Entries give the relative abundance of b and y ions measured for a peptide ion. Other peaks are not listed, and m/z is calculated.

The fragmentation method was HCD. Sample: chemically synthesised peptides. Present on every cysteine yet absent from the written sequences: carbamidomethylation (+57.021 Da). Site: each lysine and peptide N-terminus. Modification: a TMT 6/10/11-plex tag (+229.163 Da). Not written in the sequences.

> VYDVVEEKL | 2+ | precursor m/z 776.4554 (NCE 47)
329.24 = 0.60 (b1)
489.36 = 0.14 (y2)
492.30 = 0.13 (b2)
607.33 = 1.00 (b3)
618.40 = 0.07 (y3)
706.40 = 0.17 (b4)
747.45 = 0.06 (y4)
805.47 = 0.07 (b5)
846.51 = 0.03 (y5)
934.51 = 0.04 (b6)
945.58 = 0.02 (y6)
1063.55 = 0.02 (b7)

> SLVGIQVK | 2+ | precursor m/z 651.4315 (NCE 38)
317.20 = 0.82 (b1)
376.28 = 0.88 (y1)
430.29 = 1.00 (b2)
475.34 = 0.46 (y2)
529.35 = 0.69 (b3)
586.38 = 0.77 (b4)
603.40 = 0.55 (y3)
699.46 = 0.42 (b5)
716.49 = 0.18 (y4)
773.51 = 0.65 (y5)
827.52 = 0.40 (b6)
872.58 = 0.31 (y6)
926.59 = 0.16 (b7)
985.66 = 0.13 (y7)

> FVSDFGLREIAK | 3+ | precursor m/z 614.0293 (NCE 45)
376.28 = 0.38 (y1)
377.24 = 0.53 (b1)
423.27 = 0.02 (y5^2+)
447.31 = 0.59 (y2)
476.31 = 0.26 (b2)
479.82 = 0.01 (y6^2+)
508.33 = 0.03 (y7^2+)
560.40 = 0.27 (y3)
563.34 = 0.14 (b3)
576.32 = 0.06 (b8^2+)
581.86 = 0.32 (y8^2+)
639.37 = 0.02 (y9^2+)
640.85 = 0.03 (b9^2+)
678.37 = 1.00 (b4)
682.89 = 0.03 (y10^2+)
689.44 = 0.25 (y4)
697.39 = 0.02 (b10^2+)
732.42 = 0.03 (y11^2+)
825.43 = 0.15 (b5)
882.46 = 0.38 (b6)
995.54 = 0.07 (b7)
1162.71 = 0.02 (y8)
1280.68 = 0.01 (b9)
1364.77 = 0.02 (y10)

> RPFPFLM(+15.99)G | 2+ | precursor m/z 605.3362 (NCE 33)
223.07 = 0.33 (y2)
336.16 = 0.13 (y3)
364.23 = 0.10 (b4^2+)
386.27 = 0.20 (b1)
437.76 = 0.50 (b5^2+)
494.30 = 1.00 (b6^2+)
567.82 = 0.54 (b7^2+)
580.28 = 0.14 (y5)
630.39 = 0.15 (b3)
824.40 = 0.05 (y7)
874.51 = 0.22 (b5)
987.60 = 0.27 (b6)

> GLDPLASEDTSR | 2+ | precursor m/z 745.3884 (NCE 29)
175.12 = 0.06 (y1)
287.19 = 0.04 (b1)
363.20 = 0.21 (y3)
400.28 = 0.07 (b2)
478.23 = 0.07 (y4)
515.30 = 0.98 (b3)
694.30 = 0.02 (y6)
725.44 = 0.05 (b5)
765.34 = 0.03 (y7)
796.48 = 0.07 (b6)
878.42 = 0.01 (y8)
883.51 = 0.01 (b7)
975.47 = 1.00 (y9)
1012.55 = 0.05 (b8)
1090.50 = 0.03 (y10)
1127.58 = 0.21 (b9)
1203.59 = 0.01 (y11)
1228.63 = 0.02 (b10)
1315.66 = 0.04 (b11)

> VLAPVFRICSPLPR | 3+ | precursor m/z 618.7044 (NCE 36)
175.12 = 0.43 (y1)
241.66 = 0.02 (y4^2+)
272.17 = 0.25 (y2)
329.24 = 0.48 (b1)
365.19 = 0.02 (y6^2+)
385.26 = 0.02 (y3)
421.73 = 0.02 (y7^2+)
442.32 = 0.34 (b2)
482.31 = 0.28 (y4)
499.78 = 0.04 (y8^2+)
506.83 = 0.28 (b7^2+)
513.36 = 1.00 (b3)
569.34 = 0.24 (y5)
573.32 = 0.06 (y9^2+)
610.41 = 0.05 (b4)
622.85 = 0.01 (y10^2+)
643.39 = 0.11 (b9^2+)
671.38 = 0.27 (y11^2+)
686.90 = 0.57 (b10^2+)
706.90 = 0.23 (y12^2+)
709.48 = 0.51 (b5)
729.37 = 0.47 (y6)
735.43 = 0.12 (b11^2+)
763.44 = 0.71 (y13^2+)
791.97 = 0.74 (b12^2+)
840.50 = 0.13 (b13^2+)
842.46 = 0.44 (y7)
856.55 = 0.08 (b6)
1372.80 = 0.02 (b10)

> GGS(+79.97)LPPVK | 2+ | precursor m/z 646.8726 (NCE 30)
287.19 = 0.04 (b1)
335.23 = 0.03 (y4^2+)
344.21 = 0.08 (b2)
376.28 = 0.26 (y1)
475.34 = 0.02 (y2)
511.21 = 0.09 (b3)
572.40 = 0.15 (y3)
624.30 = 0.05 (b4)
669.45 = 1.00 (y4)
782.53 = 0.27 (y5)
917.47 = 0.04 (b7)

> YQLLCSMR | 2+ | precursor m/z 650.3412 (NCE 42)
175.12 = 0.81 (y1)
306.16 = 0.12 (y2)
393.23 = 0.31 (b1)
521.29 = 0.83 (b2)
553.22 = 0.11 (y4)
634.38 = 1.00 (b3)
666.31 = 0.18 (y5)
747.46 = 0.41 (b4)
779.39 = 0.17 (y6)
907.45 = 0.37 (y7)
994.52 = 0.09 (b6)

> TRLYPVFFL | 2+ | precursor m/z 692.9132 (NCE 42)
132.10 = 0.06 (y1)
279.17 = 0.27 (y2)
331.22 = 0.04 (b1)
382.24 = 0.28 (b4^2+)
430.76 = 1.00 (b5^2+)
480.30 = 0.55 (b6^2+)
487.32 = 0.13 (b2)
553.83 = 0.22 (b7^2+)
600.40 = 0.06 (b3)
622.36 = 0.02 (y5)
627.37 = 0.02 (b8^2+)
763.47 = 0.14 (b4)
860.52 = 0.08 (b5)
959.59 = 0.23 (b6)
1106.66 = 0.09 (b7)

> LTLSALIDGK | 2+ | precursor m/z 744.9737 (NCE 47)
343.25 = 0.76 (b1)
376.28 = 0.15 (y1)
433.30 = 1.00 (y2)
444.30 = 0.70 (b2)
548.32 = 0.22 (y3)
557.39 = 0.34 (b3)
644.42 = 0.65 (b4)
661.41 = 0.14 (y4)
715.46 = 0.41 (b5)
774.49 = 0.08 (y5)
828.54 = 0.20 (b6)
845.53 = 0.04 (y6)
932.56 = 0.07 (y7)
941.62 = 0.03 (b7)
1045.65 = 0.03 (y8)
1056.65 = 0.05 (b8)
1146.69 = 0.02 (y9)